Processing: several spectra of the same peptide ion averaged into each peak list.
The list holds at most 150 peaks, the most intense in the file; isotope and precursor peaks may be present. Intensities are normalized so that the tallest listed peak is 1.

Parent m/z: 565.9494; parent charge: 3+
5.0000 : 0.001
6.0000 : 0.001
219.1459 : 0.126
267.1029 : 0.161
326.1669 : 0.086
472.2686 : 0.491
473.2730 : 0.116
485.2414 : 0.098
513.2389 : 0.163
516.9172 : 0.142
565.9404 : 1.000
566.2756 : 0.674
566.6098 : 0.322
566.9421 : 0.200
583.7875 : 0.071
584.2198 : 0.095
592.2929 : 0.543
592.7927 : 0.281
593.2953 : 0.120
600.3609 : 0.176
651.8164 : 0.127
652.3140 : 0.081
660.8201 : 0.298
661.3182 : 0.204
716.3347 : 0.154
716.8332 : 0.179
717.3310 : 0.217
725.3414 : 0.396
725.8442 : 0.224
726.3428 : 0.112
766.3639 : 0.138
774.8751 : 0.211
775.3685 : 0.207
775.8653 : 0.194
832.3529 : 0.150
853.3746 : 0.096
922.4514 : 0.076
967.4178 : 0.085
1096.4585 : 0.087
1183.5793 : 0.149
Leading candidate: FVEHPENNEKPLDK
How sure: 0.99
Calculated monoisotopic mass: 1694.8264 Da
Explained intensity: 96%
Peak assignments:
219.1459  a2
267.1029  internal-EH
326.1669  internal-PLD
472.2686  y4
473.2730  y4+i
485.2414  a4
513.2389  b4
516.9172  y13³⁺
565.9404  p³⁺
566.2756  p³⁺+i
566.6098  p³⁺+2i
566.9421  p³⁺+3i
583.7875  y10-NH3²⁺
584.2198  internal-PENNE
592.2929  y10²⁺
592.7927  y10²⁺+i
593.2953  y10²⁺+2i
600.3609  y5
651.8164  y11-H2O²⁺
652.3140  y11-H2O²⁺+i
660.8201  y11²⁺
661.3182  y11²⁺+i
716.3347  y12-H2O²⁺
716.8332  y12-NH3²⁺
717.3310  y12-NH3²⁺+i
725.3414  y12²⁺
725.8442  y12²⁺+i
726.3428  y12²⁺+2i
774.8751  y13²⁺
775.3685  y13²⁺+i
775.8653  y13²⁺+2i
853.3746  b7
967.4178  b8
1096.4585  b9
1183.5793  y10

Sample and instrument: Organism of origin: Zea mays. The experiment used CID for fragmentation.